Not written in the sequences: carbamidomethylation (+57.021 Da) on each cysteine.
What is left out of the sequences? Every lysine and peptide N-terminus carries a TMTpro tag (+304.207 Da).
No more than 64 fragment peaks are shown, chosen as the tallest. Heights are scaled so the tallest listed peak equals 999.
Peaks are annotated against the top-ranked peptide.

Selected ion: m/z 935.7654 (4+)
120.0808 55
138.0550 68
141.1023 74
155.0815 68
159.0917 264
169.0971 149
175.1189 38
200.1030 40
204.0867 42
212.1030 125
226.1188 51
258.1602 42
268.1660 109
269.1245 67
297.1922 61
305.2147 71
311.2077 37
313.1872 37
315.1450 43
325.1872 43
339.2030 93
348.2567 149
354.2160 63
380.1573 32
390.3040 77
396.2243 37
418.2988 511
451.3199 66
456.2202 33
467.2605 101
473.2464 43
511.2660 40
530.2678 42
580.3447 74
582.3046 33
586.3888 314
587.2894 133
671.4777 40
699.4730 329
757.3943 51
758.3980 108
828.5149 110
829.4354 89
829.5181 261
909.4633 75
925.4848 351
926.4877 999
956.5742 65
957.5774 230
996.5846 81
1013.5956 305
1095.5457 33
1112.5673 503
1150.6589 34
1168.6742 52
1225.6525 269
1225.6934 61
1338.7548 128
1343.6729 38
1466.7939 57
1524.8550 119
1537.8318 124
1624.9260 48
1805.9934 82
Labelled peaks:
| m/z | ion |
|---|---|
| 418.30 | b1 |
| 925.48 | y11 |
| 699.47 | b4 |
| 586.39 | b3 |
| 1013.60 | b7 |
| 159.09 | imm W |
| 587.29 | y7 |
| 212.10 | internal GPG |
| 828.51 | b5 |
| 268.17 | internal PAV |
| 467.26 | internal PAVAQ |
| 339.20 | internal APAV |
| 390.30 | a1 |
| 580.34 | internal PAVAQL |
| 305.21 | whole tag |
| 269.12 | internal GPGG |
| 956.57 | b6 |
| 226.12 | internal GAP |
| 757.39 | y9 |
| 325.19 | internal PGGL |
| 315.15 | internal WGA |
| 473.25 | y5 |
| 530.27 | y6 |
| 511.27 | internal PGGLW |
| 671.48 | a4 |
| 175.12 | y1 |
| 396.22 | internal PAGLG |
| 313.19 | internal AQL |
| 456.22 | y5-NH3 |
Proposed peptide: LPALEQGPGGLWVWGAPAVAQLLWPAGLGGPGGSR
Confidence in the match: very likely
Modified residues: only the fixed ones
Chemical formula: C169[13C]7H268N44[15N]2O44
Calculated monoisotopic mass: 3739.0323 Da
Share of listed intensity explained: 45%
Order not fixed by the main ion series: P2-A3, P8-W24, P25-A26, G27-L28, P31-S34

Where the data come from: Organism(s): Rattus norvegicus. Enzymatic digestion was performed using trypsin. MS instrument: Q Exactive HF.